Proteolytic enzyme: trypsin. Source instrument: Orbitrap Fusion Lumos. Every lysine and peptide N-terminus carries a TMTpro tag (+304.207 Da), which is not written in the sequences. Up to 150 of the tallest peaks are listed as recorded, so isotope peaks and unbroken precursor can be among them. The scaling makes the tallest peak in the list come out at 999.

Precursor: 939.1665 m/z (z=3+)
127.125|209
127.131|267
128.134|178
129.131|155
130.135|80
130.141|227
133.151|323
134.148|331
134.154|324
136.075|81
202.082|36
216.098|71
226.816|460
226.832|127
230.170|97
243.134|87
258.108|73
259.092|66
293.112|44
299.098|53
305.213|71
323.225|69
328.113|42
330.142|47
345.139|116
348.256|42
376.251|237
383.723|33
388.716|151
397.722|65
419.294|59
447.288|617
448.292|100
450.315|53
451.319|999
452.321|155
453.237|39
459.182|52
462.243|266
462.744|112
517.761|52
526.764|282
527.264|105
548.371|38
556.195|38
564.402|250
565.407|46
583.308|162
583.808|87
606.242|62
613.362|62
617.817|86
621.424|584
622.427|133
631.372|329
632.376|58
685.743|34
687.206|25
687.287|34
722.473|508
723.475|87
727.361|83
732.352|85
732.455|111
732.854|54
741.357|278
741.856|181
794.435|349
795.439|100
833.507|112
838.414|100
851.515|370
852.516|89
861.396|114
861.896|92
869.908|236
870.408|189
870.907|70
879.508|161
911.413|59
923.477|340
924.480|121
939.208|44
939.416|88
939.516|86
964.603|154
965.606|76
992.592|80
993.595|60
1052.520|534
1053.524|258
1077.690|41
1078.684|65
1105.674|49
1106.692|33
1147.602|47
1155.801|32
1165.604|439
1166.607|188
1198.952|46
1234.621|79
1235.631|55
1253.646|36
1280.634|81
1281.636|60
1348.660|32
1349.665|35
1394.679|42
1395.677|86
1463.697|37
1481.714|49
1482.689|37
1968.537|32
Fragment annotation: tag reporter (127.125); tag reporter (127.131); tag reporter (128.134); tag reporter (129.131); tag reporter (130.135); tag reporter (130.141); tag reporter (133.151); tag reporter (134.148); tag reporter (134.154); imm Y (136.075); internal-NS (202.082); internal-SQ (216.098); internal-EL (243.134); internal-QE (258.108); internal-EE (259.092); internal-YE (293.112); whole tag (305.213); internal-NSQ (330.142); internal-SQE (345.139); a1 (348.256); b1 (376.251); a2 (419.294); b2 (447.288); b2+i (448.292); y1 (451.319); y1+i (452.321); internal-NSQE (459.182); y2 (564.402); y2+i (565.407); internal-PSYEE (606.242); b4-18 (613.362); y3 (621.424); y3+i (622.427); b4 (631.372); b4+i (632.376); y4 (722.473); y4+i (723.475); b5 (794.435); b5+i (795.439); y5-18 (833.507); y5 (851.515); y5+i (852.516); b6 (923.477); b6+i (924.480); y6 (964.603); y6+i (965.606); b7 (1052.520); b7+i (1053.524); y7 (1077.690); b8-18 (1147.602); b8 (1165.604); b8+i (1166.607); b9 (1280.634); b9+i (1281.636); b10 (1394.679); b11-18 (1463.697); b11 (1481.714)
Putative peptide: AAPSYEELS[+27.9949]NSQELLETGIK 75% or AAPSYEELSNS[+27.9949]QELLETGIK 10%
Localization is not certain.
Precursor neutral mass: 2814.478 Da